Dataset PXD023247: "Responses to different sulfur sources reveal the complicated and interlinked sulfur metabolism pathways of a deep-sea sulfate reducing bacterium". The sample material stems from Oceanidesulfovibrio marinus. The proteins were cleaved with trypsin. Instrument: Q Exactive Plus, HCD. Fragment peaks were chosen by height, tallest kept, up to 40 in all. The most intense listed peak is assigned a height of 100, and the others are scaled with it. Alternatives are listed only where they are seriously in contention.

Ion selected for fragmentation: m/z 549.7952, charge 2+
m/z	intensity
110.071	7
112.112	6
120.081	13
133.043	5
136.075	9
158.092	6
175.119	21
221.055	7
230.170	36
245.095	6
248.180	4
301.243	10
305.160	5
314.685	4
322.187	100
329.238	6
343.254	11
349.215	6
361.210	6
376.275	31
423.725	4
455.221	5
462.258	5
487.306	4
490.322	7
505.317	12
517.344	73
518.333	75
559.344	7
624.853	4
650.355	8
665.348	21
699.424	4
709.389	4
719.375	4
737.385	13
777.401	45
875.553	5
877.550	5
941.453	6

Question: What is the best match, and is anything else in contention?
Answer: [TMT6plex]-MTLSDFR 95%

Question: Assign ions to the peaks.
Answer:
ion	m/z
imm. F	120.081
y1-NH3	158.092
y1	175.119
cleaved tag	230.170
y2-NH3	305.160
y2	322.187
b1	361.210
b2	462.258
b5	777.401

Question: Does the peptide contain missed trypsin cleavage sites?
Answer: Count: 0.